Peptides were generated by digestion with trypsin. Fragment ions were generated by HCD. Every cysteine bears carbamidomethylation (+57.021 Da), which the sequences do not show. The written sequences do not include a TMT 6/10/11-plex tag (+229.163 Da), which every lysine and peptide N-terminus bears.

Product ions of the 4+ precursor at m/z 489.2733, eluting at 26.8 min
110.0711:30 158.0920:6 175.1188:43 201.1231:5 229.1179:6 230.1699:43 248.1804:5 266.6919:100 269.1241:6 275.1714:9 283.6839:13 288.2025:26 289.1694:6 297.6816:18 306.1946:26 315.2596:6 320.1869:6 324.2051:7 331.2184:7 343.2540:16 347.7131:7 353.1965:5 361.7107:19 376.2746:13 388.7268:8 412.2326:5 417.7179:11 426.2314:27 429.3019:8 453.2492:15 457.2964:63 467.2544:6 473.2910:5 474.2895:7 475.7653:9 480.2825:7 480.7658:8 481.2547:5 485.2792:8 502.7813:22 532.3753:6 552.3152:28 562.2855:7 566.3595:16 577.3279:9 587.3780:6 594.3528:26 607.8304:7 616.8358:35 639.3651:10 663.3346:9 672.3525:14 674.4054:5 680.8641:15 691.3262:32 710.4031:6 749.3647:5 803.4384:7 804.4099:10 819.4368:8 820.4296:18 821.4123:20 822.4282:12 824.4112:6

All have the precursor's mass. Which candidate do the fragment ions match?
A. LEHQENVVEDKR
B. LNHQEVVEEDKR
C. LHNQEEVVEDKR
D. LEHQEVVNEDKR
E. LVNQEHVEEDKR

B, peptide LNHQEVVEEDKR. Totals of matched b and y ions: 6 for A, 17 for B, 13 for C, 6 for D and 9 for E.

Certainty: 99%
Peaks accounted for: 175.1188 is y1; 532.3753 is y2; 266.6919 is y2 2+; 324.2051 is y3 2+; 388.7268 is y4 2+; 453.2492 is y5 2+; 502.7813 is y6 2+; 552.3152 is y7 2+; 616.8358 is y8 2+; 680.8641 is y9 2+; 343.2540 is b1; 457.2964 is b2; 594.3528 is b3; 297.6816 is b3 2+; 361.7107 is b4 2+; 426.2314 is b5 2+; 475.7653 is b6 2+; 158.0920 is y1-NH3; 607.8304 is y8-H2O 2+; 672.3525 is y9-NH3 2+; 577.3279 is b3-NH3; 289.1694 is b3-NH3 2+; 353.1965 is b4-NH3 2+; 417.7179 is b5-NH3 2+; 467.2544 is b6-NH3 2+; 315.2596 is a1; 429.3019 is a2; 566.3595 is a3; 201.1231 is int(EV-CO); 229.1179 is int(EV); 473.2910 is int(DK); 110.0711 is H immonium; 230.1699 is whole tag